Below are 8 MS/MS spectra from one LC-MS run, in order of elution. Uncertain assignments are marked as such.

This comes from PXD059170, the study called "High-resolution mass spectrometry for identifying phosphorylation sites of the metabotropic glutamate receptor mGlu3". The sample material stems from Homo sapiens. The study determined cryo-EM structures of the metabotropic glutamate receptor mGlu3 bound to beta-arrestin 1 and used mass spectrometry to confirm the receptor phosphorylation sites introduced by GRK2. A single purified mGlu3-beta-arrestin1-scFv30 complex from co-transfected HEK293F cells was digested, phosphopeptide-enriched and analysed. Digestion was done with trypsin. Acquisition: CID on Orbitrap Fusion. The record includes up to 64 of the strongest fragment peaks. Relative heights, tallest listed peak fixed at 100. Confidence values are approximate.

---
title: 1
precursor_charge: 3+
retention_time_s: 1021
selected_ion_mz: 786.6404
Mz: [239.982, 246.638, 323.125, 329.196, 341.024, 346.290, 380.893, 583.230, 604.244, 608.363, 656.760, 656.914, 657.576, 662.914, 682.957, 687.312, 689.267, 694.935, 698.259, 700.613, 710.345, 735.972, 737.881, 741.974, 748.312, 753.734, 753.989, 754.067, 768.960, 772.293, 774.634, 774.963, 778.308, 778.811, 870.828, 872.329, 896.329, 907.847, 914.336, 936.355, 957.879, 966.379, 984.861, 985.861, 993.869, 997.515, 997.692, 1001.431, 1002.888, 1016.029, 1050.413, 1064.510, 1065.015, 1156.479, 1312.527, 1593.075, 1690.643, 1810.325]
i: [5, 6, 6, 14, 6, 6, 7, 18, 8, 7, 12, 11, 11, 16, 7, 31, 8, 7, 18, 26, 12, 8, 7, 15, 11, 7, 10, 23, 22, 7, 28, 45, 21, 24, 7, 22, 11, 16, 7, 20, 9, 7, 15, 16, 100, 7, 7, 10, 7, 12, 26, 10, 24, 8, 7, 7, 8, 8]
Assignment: EELN(+0.98)GAM(+15.99)EHTNSNESDS(+79.97)SPGR
P(correct): 0.90
Assigned peaks:
y3: 329.196
y5: 583.230
b12-18^2: 656.760
y18^3: 662.914
y7-98: 687.312
y6: 698.259
y19^3: 700.613
p-98^3: 753.989
b14-18^2: 778.308
b14-18^2 13C: 778.811
y15^2: 872.329
y8-18: 896.329
y16^2: 907.847
y8: 914.336
y17^2: 936.355
b18-98^2: 966.379
y18-18^2: 984.861
y18^2: 993.869
y19-98^2: 1001.431
y19^2: 1050.413
b12-18: 1312.527

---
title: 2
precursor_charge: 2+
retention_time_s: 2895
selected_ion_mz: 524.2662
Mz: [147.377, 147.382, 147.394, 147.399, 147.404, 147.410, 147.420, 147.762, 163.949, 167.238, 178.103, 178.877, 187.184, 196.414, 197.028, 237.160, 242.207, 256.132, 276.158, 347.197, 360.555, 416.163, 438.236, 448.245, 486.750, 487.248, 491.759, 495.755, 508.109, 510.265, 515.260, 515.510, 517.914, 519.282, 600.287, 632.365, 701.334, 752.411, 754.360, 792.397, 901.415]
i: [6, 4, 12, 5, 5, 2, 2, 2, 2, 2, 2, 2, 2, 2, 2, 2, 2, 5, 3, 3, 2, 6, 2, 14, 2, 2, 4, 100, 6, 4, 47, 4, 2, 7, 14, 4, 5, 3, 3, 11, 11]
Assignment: (+27.99)-NIC(+57.02)IATAEK
P(correct): 0.90
Assigned peaks:
b2: 256.132
y2: 276.158
y3: 347.197
b3: 416.163
y4: 448.245
p-18^2: 515.260
y5: 519.282
b5: 600.287
y6: 632.365
b6: 701.334
b7-18: 754.360
y7: 792.397
b8: 901.415

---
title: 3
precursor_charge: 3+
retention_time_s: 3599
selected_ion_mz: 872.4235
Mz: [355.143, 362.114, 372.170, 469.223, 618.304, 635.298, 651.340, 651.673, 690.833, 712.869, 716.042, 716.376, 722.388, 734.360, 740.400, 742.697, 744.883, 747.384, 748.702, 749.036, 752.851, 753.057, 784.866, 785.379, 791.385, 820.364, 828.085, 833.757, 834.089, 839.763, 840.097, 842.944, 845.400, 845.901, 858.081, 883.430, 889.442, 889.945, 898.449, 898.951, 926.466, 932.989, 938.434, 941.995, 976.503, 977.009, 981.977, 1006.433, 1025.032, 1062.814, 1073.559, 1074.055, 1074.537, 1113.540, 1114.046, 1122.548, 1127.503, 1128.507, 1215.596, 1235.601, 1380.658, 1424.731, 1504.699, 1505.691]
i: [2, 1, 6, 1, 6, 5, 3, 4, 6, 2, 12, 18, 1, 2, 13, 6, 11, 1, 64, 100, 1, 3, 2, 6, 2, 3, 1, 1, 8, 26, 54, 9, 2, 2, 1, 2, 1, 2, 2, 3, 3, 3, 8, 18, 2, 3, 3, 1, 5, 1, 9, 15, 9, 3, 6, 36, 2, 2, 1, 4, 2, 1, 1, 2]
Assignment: WGQPPSPT(+79.97)PVPRPPDADPNTPSPK
P(correct): 0.45
Alternative assignments: WGQPPS(+79.97)PTPVPRPPDADPNTPSPK 0.40
These differ only in where the modification sits.
Assigned peaks (first sequence):
b3-17: 355.143
b3: 372.170
b4: 469.223
y12^2: 618.304
b6-18: 635.298
b12^2: 690.833
y7-18: 722.388
y7: 740.400
y14^2: 744.883
y21^3: 748.702
y21^3 13C: 749.036
y22^3: 791.385
p-98^3: 839.763
p-98^3 13C: 840.097
y16^2: 842.944
b15^2: 845.400
b15^2 13C: 845.901
b17-98^2: 889.442
b17-98^2 13C: 889.945
y9: 926.466
y18-98^2: 932.989
b17^2: 938.434
y19-98^2: 976.503
y19-98^2 13C: 977.009
y18^2: 981.977
y20-98^2: 1025.032
y21-98^2: 1073.559
y21-98^2 13C: 1074.055
y21-18^2: 1113.540
y21-17^2: 1114.046
y21^2: 1122.548
b10: 1127.503
b10 13C: 1128.507
y12: 1235.601
b12: 1380.658

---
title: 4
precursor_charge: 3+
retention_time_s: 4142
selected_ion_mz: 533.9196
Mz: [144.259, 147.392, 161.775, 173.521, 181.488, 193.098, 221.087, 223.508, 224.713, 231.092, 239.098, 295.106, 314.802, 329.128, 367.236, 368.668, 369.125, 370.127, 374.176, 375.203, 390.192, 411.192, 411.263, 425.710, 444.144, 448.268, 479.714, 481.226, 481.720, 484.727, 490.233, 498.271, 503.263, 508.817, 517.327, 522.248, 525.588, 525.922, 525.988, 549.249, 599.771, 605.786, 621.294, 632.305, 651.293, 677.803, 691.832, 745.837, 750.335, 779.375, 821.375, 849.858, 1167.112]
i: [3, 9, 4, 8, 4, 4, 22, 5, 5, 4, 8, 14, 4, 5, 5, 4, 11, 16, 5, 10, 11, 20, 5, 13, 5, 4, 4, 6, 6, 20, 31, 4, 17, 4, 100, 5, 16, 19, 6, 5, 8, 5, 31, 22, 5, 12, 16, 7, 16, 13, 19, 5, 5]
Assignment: YGETGIEAFEQEAR
P(correct): 0.90
Assigned peaks:
a2: 193.098
y3: 375.203
y6^2: 390.192
y7^2: 425.710
y8-18^2: 481.226
y8-17^2: 481.720
y8^2: 490.233
y4: 503.263
b6: 621.294
y5: 632.305
b7: 750.335
y6: 779.375
b8: 821.375

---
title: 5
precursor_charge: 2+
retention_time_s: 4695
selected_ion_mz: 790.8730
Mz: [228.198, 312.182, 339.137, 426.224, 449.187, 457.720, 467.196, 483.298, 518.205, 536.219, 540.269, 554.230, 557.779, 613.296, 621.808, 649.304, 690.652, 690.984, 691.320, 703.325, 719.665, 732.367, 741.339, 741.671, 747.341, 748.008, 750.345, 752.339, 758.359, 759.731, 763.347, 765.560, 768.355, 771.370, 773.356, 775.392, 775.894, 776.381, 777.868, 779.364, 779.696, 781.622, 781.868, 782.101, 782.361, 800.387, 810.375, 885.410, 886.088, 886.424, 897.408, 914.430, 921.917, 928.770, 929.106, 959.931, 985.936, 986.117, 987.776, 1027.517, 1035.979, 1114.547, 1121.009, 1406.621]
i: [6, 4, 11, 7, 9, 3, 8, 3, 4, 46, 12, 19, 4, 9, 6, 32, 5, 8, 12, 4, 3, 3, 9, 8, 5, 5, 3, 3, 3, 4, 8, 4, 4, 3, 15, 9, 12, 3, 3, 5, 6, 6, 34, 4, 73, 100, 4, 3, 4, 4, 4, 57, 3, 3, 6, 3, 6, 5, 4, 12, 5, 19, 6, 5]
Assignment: (+27.99)-YFQSLNPYNNHR
P(correct): 0.85
Assigned peaks:
y2: 312.182
b2: 339.137
y3: 426.224
b3-18: 449.187
y7^2: 457.720
b3: 467.196
b4-18: 536.219
y4: 540.269
b4: 554.230
y9^2: 557.779
y10-17^2: 613.296
y10^2: 621.808
b5-18: 649.304
b6-18: 763.347
p-18^2: 781.868
p-17^2: 782.361
y6: 800.387
y7-17: 897.408
y7: 914.430
y8: 1027.517
y9: 1114.547
b11: 1406.621

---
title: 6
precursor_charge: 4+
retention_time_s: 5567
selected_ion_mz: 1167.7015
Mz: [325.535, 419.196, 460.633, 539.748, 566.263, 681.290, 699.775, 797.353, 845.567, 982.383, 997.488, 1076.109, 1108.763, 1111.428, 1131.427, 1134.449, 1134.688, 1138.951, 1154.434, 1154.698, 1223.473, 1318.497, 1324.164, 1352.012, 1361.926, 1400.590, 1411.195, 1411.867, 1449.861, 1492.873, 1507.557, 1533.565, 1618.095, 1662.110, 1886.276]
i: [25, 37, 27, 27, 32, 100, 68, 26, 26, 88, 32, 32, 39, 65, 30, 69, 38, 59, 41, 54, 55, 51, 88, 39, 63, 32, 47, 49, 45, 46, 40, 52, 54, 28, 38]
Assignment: QVNY(+79.97)NDGSQEDRDWQDDQSDNQSDYSVASEEGDEDFDER picked at isotope +1
P(correct): 0.20
Alternative assignments: QVNYNDGSQEDRDWQDDQSDNQSDY(+79.97)SVASEEGDEDFDER picked at isotope +1 0.15; QVNYNDGS(+79.97)QEDRDWQDDQSDNQSDYSVASEEGDEDFDER picked at isotope +1 0.05
These differ only in where the modification sits.
Assigned peaks (first sequence):
y3: 419.196
y4: 566.263
y5: 681.290
y12^2: 699.775
y8: 982.383
y9: 1111.428
b25-17^2: 1533.565

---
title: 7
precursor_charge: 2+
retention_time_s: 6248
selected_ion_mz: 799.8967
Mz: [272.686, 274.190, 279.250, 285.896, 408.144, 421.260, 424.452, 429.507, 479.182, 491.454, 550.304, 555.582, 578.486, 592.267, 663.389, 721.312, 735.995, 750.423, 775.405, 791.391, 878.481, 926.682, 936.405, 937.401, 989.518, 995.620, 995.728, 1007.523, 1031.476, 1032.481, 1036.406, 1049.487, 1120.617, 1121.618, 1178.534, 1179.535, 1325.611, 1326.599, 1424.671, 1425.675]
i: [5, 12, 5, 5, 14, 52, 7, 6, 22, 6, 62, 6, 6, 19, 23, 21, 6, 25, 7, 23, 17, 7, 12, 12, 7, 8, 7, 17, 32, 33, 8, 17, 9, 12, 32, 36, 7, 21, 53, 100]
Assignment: (+27.99)-DTYALEQSLEFVR
P(correct): 0.90
Assigned peaks:
y2: 274.190
b3: 408.144
y3: 421.260
b4: 479.182
y4: 550.304
b5: 592.267
y5: 663.389
b6: 721.312
y6: 750.423
y7: 878.481
b8: 936.405
b8 13C: 937.401
y8-18: 989.518
y8: 1007.523
b9-18: 1031.476
b9-18 13C: 1032.481
b9: 1049.487
y9: 1120.617
y9 13C: 1121.618
b10: 1178.534
b10 13C: 1179.535
b11: 1325.611
b12: 1424.671

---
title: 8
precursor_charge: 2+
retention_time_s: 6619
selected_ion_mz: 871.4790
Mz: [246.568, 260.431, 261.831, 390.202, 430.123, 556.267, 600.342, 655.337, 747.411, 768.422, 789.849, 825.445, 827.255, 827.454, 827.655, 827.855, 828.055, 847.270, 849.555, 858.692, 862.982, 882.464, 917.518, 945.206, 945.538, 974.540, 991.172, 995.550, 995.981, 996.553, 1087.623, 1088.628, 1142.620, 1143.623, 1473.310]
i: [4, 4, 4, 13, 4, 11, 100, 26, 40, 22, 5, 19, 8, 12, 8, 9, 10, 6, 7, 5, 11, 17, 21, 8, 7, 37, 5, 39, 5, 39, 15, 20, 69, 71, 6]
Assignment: (+27.99)-IEGDLVLGGLFPINEK
P(correct): 0.80
Assigned peaks:
y3: 390.202
b5: 556.267
y5: 600.342
b6: 655.337
y6: 747.411
b7: 768.422
b8: 825.445
b9: 882.464
y8: 917.518
y9: 974.540
b10: 995.550
b10 13C: 996.553
y10: 1087.623
b11: 1142.620
b11 13C: 1143.623